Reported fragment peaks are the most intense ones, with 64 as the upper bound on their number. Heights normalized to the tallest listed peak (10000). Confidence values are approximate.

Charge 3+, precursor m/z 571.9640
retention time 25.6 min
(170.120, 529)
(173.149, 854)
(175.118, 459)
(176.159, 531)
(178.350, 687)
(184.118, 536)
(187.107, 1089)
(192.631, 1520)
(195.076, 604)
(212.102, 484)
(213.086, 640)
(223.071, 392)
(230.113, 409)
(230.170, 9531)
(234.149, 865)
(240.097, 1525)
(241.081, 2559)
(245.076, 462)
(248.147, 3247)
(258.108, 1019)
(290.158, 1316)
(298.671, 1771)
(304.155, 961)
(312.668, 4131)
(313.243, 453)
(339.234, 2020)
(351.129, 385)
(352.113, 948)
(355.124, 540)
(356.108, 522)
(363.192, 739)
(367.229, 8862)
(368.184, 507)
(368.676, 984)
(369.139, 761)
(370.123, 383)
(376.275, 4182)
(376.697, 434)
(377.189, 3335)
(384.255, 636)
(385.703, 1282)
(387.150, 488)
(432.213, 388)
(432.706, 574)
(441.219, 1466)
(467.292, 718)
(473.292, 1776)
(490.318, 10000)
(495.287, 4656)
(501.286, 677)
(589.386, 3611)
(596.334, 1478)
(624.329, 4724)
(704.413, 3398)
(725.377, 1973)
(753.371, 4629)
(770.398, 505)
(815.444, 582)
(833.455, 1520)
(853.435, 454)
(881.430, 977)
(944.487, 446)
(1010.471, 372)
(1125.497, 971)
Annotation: b1(2+) = 184.118, int QE-CO = 230.113, whole tag = 230.170, int QE-H2O = 240.097, int ED = 245.076, b2(2+) = 248.147, int QE = 258.108, b3-NH3(2+) = 304.155, b3(2+) = 312.668, a1 = 339.234, b1 = 367.229, b4-H2O(2+) = 368.184, b4-NH3(2+) = 368.676, int QEE-H2O = 369.139, y1 = 376.275, b4(2+) = 377.189, int QEE = 387.150, b5-H2O(2+) = 432.213, b5-NH3(2+) = 432.706, b5(2+) = 441.219, a2 = 467.292, y2-NH3 = 473.292, y2 = 490.318, b2 = 495.287, y3 = 589.386, a3 = 596.334, b3 = 624.329, y4 = 704.413, a4 = 725.377, b4 = 753.371, y5-H2O = 815.444, y5 = 833.455, a5 = 853.435, b5 = 881.430, y6-NH3 = 944.487, b6 = 1010.471, b7 = 1125.497
Likeliest peptide: (+229.16)-HQEEQEDVNK(+229.16) (confidence 99%)
Calculated monoisotopic mass: 1712.8735 Da
Mass error: -2.0 ppm
Share of listed intensity explained: 80%
Cleavages seen: 9 of 9
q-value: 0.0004
Precursor neutral mass: 1712.870 Da
Order taken from the database: none

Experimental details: The study covers Homo sapiens and Mus musculus. The sample: material: patient-derived xenograft tumor; clinical group: ER-positive breast cancer; fraction: 04. Peptides were generated by digestion with trypsin. Spectra were acquired by HCD fragmentation; the instrument was LTQ Orbitrap.